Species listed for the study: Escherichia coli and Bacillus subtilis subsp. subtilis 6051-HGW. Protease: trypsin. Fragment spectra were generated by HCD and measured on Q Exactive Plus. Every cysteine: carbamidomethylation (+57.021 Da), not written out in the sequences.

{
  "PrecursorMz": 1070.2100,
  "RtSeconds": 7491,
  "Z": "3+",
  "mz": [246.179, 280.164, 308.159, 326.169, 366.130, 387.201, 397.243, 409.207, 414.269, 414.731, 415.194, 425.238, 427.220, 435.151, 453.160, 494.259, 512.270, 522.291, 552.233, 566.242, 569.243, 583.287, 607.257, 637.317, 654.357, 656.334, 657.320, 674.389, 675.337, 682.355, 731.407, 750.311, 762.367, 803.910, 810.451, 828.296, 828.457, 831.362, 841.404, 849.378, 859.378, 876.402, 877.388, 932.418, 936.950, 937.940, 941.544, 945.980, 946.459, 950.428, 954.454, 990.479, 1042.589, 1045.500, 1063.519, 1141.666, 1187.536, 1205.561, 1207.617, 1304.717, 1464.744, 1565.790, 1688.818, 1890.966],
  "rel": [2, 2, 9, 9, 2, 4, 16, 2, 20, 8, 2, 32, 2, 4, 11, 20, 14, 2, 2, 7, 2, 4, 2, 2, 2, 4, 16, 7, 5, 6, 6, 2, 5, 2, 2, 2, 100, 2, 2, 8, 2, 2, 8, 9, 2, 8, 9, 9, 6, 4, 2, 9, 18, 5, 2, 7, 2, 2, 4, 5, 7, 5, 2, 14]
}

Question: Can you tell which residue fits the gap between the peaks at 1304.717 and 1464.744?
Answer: Subtraction gives 160.027, which matches the residue mass of cysteine (C) with carbamidomethylation (160.031).

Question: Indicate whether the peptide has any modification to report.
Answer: Yes - cyclisation to pyroglutamate on the N-terminus.

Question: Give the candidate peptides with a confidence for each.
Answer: (pyro)-QTLVSYSDIQSLPDLTCYVTLPGPYPAVK
Confidence: 99%
Lower-ranked matches: none found

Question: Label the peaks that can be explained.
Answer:
ion	m/z
y2+	246.179
b3-H2O+	308.159
b3+	326.169
internal-YSD	366.130
y4-NH3+	397.243
y4+	414.269
y8++	414.731
internal-PGPY	415.194
b4+	425.238
internal-PDLT	427.220
internal-SYSD	453.160
b5-H2O+	494.259
b5+	512.270
internal-PGPYPA	583.287
b6-H2O+	657.320
y6+	674.389
b6+	675.337
y7+	731.407
internal-PDLTCY	750.311
b7+	762.367
y8+	828.457
b8-H2O+	859.378
b8+	877.388
y9+	941.544
y17++	945.980
b9+	990.479
y10+	1042.589
y11+	1141.666
b11-H2O+	1187.536
b11+	1205.561
y12+	1304.717
y13+	1464.744
y14+	1565.790
y17+	1890.966

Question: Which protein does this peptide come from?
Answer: Coupling protein TraD (traD, P09130, Escherichia coli), residues 529 to 557.

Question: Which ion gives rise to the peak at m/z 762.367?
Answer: m/z 762.367 corresponds to b7+, i.e. the first 7 residues (QTLVSYS), charge 1+.

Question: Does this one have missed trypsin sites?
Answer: None were missed.

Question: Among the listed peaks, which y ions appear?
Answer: y2, y4, y6, y7, y8, y9, y10, y11, y12, y13, y14 and y17.